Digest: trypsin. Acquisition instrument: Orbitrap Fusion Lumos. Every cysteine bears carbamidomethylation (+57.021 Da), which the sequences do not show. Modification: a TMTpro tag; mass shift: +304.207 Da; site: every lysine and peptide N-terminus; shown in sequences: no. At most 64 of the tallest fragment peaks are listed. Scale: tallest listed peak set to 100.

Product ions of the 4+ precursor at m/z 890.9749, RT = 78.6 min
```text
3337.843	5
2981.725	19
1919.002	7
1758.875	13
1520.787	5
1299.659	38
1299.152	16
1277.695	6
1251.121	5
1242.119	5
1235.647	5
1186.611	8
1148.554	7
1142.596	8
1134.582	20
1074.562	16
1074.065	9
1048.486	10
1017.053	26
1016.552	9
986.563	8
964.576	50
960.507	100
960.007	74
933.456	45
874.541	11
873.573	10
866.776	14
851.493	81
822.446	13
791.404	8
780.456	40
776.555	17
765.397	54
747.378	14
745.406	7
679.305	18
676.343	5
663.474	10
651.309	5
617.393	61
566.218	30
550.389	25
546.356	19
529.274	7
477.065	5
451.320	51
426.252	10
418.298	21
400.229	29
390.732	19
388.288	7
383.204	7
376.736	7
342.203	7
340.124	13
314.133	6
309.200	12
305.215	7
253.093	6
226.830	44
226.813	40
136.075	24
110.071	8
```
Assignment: LQAYALPESHDIPQNKVDWAFEPQR
ID confidence: near certain, 99%
Mods: only the fixed ones | Chemical formula: C150[13C]14H248N38[15N]4O46 | Calculated mass: 3559.8709 Da | Error: -0.1 ppm | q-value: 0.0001 | Precursor neutral mass: 3559.870 Da
Identified fragments:
110.071 immonium H
136.075 immonium Y
253.093 int HD
305.215 cleaved tag
314.133 int PES
340.124 int SHD
383.204 y3-NH3+
400.229 y3+
418.298 b1+
529.274 y4+
546.356 b2+
566.218 int PESHD
617.393 b3+
676.343 y5+
679.305 int PESHDI
747.378 y6+
765.397 b11++
780.456 b4+
851.493 b5+
933.456 y7+
960.007 y13++
960.507 y13++ iso1
964.576 b6+
986.563 int PQNKVD
1016.552 y14++
1048.486 y8+
1074.065 y15++
1074.562 y15++ iso1
1142.596 y16++
1242.119 y18-NH3++
1277.695 b9+
1299.152 y19++
1299.659 y19++ iso1
1919.002 y13+